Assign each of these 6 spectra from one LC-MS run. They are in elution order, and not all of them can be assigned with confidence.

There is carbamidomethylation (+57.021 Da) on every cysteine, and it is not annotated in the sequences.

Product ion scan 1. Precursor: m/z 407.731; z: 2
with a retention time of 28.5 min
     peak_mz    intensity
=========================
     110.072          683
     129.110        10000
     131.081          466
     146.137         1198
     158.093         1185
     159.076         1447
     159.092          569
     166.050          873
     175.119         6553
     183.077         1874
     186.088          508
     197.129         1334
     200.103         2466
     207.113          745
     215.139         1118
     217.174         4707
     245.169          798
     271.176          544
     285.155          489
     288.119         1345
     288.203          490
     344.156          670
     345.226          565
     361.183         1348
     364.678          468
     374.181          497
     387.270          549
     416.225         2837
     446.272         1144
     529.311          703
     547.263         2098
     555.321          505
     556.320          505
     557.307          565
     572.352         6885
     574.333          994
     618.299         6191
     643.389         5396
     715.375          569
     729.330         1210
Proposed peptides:
* QNGQLVR (prob. 30%)
* another sequence or form (prob. 70%)
Measured neutral mass: 813.447 Da
Fragment matches:
y1-NH3	158.093
y1	175.119
y3	387.270
y5-NH3	555.321
y5	572.352

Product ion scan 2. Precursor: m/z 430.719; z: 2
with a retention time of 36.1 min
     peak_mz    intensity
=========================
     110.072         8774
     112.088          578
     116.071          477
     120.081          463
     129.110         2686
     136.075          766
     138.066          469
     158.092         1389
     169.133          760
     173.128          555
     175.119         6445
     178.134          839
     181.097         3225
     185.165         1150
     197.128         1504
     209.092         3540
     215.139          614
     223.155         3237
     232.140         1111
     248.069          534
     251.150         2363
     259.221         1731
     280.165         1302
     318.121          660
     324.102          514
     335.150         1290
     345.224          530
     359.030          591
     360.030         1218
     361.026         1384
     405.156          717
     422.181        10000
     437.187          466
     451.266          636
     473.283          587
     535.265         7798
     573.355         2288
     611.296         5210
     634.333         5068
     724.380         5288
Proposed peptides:
* EPVLSCR (prob. 95%)
Modified residues: only the fixed ones
Monoisotopic mass: 859.4222 Da
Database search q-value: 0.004
Measured neutral mass: 859.423 Da
Residues whose order the peaks leave open: E1-P2
Fragment matches:
imm(R-NH3)	112.088
y1-NH3	158.092
PV-CO internal	169.133
y1	175.119
PV internal	197.128
b2-H2O	209.092
SC internal	248.069
y2-NH3	318.121
y2	335.150
y3-NH3	405.156
y3	422.181
y4	535.265
y5	634.333

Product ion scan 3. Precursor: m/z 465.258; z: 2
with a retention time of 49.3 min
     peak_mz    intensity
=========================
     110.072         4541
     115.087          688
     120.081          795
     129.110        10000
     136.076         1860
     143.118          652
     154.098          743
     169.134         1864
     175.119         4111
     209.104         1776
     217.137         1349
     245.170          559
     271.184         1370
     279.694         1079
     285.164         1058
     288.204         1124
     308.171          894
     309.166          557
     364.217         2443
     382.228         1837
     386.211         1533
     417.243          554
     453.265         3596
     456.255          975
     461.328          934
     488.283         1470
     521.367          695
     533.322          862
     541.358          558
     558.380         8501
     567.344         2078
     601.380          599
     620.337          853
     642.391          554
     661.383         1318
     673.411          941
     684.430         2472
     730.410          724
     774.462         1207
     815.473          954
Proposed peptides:
* QAELAIER (prob. 70%)
* another sequence or form (prob. 30%)
Measured neutral mass: 928.501 Da
Fragment matches:
y1	175.119
y3	417.243
precursor-H2O++	456.255
y4	488.283
y6	730.410

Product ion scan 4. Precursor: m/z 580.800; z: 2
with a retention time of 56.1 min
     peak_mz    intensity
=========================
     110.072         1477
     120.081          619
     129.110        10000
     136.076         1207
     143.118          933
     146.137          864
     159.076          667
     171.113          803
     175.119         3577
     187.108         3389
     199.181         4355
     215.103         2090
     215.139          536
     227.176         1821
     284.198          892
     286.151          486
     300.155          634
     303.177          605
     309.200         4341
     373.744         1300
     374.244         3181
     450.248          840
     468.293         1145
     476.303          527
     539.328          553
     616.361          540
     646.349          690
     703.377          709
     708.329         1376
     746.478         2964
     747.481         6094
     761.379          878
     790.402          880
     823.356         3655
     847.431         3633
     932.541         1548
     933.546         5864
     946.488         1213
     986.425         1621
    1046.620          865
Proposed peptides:
* DVVGSGTELQR (prob. 98%)
Modified residues: none
Monoisotopic mass: 1159.5833 Da
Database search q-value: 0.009
Measured neutral mass: 1159.585 Da
Residues whose order the peaks leave open: D1-V2, T7-L9
Fragment matches:
y1	175.119
a2	187.108
b2	215.103
y2-NH3	286.151
y2	303.177
y5	646.349
y6	703.377
y7	790.402
y8	847.431
y9	946.488

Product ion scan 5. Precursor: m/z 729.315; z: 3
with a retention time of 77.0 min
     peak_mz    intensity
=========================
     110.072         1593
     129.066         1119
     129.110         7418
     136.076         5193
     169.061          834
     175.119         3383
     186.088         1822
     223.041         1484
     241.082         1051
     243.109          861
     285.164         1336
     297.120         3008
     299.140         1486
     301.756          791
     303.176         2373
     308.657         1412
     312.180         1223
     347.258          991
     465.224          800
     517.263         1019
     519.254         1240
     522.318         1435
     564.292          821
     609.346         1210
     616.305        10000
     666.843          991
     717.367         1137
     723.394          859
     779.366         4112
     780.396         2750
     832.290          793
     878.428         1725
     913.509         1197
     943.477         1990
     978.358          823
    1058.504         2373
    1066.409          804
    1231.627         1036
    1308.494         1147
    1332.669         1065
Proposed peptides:
* EEECHFYAGGQVYPGEASR (prob. 90%)
Modified residues: only the fixed ones
Monoisotopic mass: 2184.9171 Da
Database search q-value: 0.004
Measured neutral mass: 2184.923 Da
Residues whose order the peaks leave open: E1-F6, Y7-Q11, G15-S18
Fragment matches:
imm(H)	110.072
AG internal	129.066
imm(Y)	136.076
y1	175.119
GQ internal	186.088
b2-H2O	241.082
GGQ internal	243.109
y6++	308.657
y5	519.254
y6	616.305
y7	779.366
b6	832.290
y8	878.428
b11	1308.494

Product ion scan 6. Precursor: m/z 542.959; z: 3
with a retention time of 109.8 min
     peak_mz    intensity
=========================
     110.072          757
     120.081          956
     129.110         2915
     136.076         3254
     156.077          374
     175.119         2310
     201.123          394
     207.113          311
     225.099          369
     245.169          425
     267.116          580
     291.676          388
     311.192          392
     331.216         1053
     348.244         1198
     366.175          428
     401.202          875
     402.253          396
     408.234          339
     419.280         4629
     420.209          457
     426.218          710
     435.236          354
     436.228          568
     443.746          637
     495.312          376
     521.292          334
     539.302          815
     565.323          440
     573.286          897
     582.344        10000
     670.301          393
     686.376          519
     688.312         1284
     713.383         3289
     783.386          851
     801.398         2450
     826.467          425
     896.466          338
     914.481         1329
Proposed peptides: no reliable match
Measured neutral mass: 1625.855 Da

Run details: Taxonomy: Homo sapiens. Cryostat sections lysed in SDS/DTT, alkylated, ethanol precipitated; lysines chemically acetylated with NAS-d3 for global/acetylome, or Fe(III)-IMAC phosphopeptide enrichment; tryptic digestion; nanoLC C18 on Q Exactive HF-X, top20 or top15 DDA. The sample: material: brain tissue, entorhinal cortex; clinical group: Alzheimer's disease (Braak stage III-IV); extract: NAS-d3 chemical acetylation, unenriched peptides (global proteome and acetylome). Enzyme used for proteolysis: trypsin. Precursor fragmentation: HCD.